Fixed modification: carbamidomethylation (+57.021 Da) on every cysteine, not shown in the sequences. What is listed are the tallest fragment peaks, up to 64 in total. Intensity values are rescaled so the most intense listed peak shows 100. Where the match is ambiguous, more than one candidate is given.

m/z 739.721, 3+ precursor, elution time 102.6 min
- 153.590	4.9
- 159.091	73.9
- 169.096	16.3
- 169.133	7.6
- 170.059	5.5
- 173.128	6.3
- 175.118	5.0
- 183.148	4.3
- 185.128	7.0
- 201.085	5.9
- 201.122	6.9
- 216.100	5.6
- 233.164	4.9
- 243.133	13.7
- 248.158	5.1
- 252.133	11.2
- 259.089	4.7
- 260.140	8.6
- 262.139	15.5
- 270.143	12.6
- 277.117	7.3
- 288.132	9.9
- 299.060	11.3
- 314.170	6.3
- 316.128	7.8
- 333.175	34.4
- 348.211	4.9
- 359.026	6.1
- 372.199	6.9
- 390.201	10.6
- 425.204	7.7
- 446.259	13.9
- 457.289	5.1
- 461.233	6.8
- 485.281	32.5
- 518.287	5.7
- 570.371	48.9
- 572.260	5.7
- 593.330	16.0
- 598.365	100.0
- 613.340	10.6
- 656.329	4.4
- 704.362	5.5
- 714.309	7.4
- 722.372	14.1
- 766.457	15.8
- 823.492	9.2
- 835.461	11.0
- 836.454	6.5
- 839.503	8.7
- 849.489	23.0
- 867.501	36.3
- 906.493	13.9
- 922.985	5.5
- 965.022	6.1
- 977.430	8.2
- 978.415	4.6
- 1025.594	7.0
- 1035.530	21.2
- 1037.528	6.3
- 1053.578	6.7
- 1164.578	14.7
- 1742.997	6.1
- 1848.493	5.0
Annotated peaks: 262.14 y2; 333.18 y3; 446.26 y4; 593.33 y5; 722.37 y6; 835.46 y7; 906.49 y8; 1035.53 y9; 1164.58 y10; 372.20 b4; 485.28 b5; 598.37 b6; 348.21 b7^2; 766.46 b8; 867.50 b9; 1053.58 b10; 656.33 b12^2; 704.36 y6-18; 849.49 b9-18; 518.29 b10-18^2; 457.29 a5; 570.37 a6; 839.50 a9; 169.10 int PA; 185.13 int AL; 201.09 int EA; 243.13 int LE; 252.13 int PAT-18; 259.09 int EE; 260.14 int TW-28; 270.14 int PAT; 277.12 int EF; 288.13 int TW; 314.17 int EAL; 316.13 int WE; 390.20 int LEF; 714.31 int PATWEE; 159.09 W immonium
Possible sequences:
1. RSGALIPATWEEALEFIADK	0.99
Formula: C101H157N25O31
Bond coverage: 15 of 19
Protein match: NADH-quinone oxidoreductase (nuoG, A0A0K2G7Z6)
Residues: 285-304
Order not shown by the fragments: R1-A4, D19-K20

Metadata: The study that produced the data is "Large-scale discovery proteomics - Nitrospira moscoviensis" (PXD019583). The sample was prepared from Nitrospira moscoviensis. Sample details: run type: fraction series; strain: M-1; genome: NZ_CP011801.1; material: cells; medium: NOB mineral salts medium with nitrite; setting: membrane bioreactor, steady state; extract: soluble protein fraction, high pH reversed-phase fractionated; fraction: high pH fraction 7. The protein sample was treated with trypsin for digestion. Instrument | Q Exactive.